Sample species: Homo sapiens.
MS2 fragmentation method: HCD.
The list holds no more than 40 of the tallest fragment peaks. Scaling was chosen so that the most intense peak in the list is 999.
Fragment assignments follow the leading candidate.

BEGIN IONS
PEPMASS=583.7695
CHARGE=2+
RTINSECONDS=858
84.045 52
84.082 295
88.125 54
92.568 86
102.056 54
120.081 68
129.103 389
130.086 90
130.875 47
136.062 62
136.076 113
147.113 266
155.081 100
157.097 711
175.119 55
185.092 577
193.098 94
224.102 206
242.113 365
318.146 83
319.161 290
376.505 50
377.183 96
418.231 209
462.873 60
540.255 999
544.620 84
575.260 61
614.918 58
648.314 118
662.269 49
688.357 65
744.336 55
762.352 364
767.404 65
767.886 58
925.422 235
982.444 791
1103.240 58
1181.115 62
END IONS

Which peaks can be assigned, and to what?
mz,ion
84.045,imm E-H2O
84.082,imm K-NH3
102.056,imm E
129.103,y1-H2O
130.086,y1-NH3
136.076,imm Y
147.113,y1
155.081,int(PG)
157.097,a2
185.092,b2
224.102,b3-H2O
242.113,b3
318.146,int(PGY)
319.161,y3
418.231,y4
540.255,y10^2+
575.260,precursor-NH3^2+
648.314,y6
762.352,y7
925.422,y8
982.444,y9

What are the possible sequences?
SPGYNTEVGDK
Certainty: firm